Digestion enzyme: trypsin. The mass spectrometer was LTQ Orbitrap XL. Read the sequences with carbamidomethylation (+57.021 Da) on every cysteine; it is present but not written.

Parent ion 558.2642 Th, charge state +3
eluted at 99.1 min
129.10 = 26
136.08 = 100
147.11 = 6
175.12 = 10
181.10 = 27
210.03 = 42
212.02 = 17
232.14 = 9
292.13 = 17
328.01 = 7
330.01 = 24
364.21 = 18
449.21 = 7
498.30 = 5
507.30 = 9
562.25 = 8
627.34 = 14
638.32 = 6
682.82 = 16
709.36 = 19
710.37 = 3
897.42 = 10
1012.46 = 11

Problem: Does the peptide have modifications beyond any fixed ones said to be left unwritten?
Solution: No.

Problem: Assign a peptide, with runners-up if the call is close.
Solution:
- YQQLQDGMSDFKGR - 0.99

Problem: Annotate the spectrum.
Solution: imm Y at 136.08; y1 at 175.12; y2 at 232.14; b2 at 292.13; y8++ at 449.21; y4 at 507.30; y10-NH3++ at 562.25; y12-NH3++ at 682.82; y6 at 709.36; y8 at 897.42; y9 at 1012.46